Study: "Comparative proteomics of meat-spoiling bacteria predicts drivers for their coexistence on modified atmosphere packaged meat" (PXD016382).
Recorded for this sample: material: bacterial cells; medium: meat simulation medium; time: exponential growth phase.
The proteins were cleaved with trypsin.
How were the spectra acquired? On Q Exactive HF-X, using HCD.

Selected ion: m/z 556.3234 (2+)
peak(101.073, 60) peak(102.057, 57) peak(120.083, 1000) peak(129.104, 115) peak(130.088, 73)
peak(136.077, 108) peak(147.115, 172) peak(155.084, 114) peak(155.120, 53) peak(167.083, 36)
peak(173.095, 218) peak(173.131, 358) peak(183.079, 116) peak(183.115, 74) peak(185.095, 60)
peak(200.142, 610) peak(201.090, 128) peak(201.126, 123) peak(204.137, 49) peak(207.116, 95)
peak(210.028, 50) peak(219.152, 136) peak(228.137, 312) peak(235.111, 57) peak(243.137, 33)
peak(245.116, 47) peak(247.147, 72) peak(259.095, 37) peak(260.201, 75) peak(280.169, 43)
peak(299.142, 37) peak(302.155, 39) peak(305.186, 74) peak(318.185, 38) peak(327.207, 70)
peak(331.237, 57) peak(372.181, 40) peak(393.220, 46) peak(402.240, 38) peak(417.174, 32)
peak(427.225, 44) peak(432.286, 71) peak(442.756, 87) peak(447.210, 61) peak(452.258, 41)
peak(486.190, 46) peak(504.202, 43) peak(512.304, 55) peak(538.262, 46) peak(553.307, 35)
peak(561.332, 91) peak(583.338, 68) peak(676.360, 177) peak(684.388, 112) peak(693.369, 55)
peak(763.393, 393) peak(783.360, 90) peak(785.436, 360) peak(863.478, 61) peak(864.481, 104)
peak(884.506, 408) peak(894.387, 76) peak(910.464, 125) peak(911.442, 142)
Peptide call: NIVTTAHISR
Assignment confidence: 99%
Modifications: none; Chemical formula: C47H82N16O15; Theoretical neutral mass: 1110.6146 Da; Precursor mass error: +15.9 ppm; Backbone bonds with an ion: 5 of 9; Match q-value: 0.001; Observed mass: 1110.632 Da; Peptide ends: one end was not made by the enzyme; Order not shown by the fragments: N1-I2, H7-R10
What each peak is: 200.142 is a2, 228.137 is b2, 327.207 is b3, 393.220 is y7²⁺, 442.756 is y8²⁺, 512.304 is y4, 583.338 is y5, 684.388 is y6, 785.436 is y7, 884.506 is y8